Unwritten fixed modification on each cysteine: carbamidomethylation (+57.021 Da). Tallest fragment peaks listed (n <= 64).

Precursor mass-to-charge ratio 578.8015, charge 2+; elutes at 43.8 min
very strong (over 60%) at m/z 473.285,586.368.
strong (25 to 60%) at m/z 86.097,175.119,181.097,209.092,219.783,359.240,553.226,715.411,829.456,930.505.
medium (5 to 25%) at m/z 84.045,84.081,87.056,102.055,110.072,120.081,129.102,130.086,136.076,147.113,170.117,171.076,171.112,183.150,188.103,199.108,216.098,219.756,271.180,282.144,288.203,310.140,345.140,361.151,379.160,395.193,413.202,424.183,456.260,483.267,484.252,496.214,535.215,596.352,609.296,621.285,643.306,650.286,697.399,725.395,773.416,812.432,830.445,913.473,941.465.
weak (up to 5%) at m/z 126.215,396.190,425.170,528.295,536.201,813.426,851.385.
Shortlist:
#1 EPTNEINALR (confidence 99%)
Modified residues: none | Calculated monoisotopic mass: 1155.5884 Da | Mass error: +0.0 ppm | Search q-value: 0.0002 | Source protein: Cytochrome c oxidase subunit 4 (COX4, Q9VIQ8) | Protein's organism: Drosophila melanogaster | Observed mass: 1155.588 Da | Order taken from the database: E1-P2
Fragment assignments: 586.368 -> y5, 473.285 -> y4, 175.119 -> y1, 86.097 -> immonium L/I, 715.411 -> y6, 829.456 -> y7, 930.505 -> y8, 209.092 -> b2-H2O, 553.226 -> b5-H2O, 359.240 -> y3, 697.399 -> y6-H2O, 199.108 -> a2, 216.098 -> internal-TN, 424.183 -> b4-H2O, 812.432 -> y7-NH3, 288.203 -> y2, 188.103 -> internal-TN-CO, 456.260 -> y4-NH3, 345.140 -> internal-TNE, 84.045 -> immonium E-H2O, 271.180 -> y2-NH3, 87.056 -> immonium N, 310.140 -> b3-H2O, 102.055 -> a1, 913.473 -> y8-NH3, 425.170 -> b4-NH3, 851.385 -> b8-H2O

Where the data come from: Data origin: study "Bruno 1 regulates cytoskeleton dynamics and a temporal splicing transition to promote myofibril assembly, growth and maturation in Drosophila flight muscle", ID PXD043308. The biological source of the sample is Drosophila melanogaster. The sample: material: flight muscle. Proteins were cut into peptides with trypsin. Precursors were fragmented using HCD; instrument: Q Exactive HF.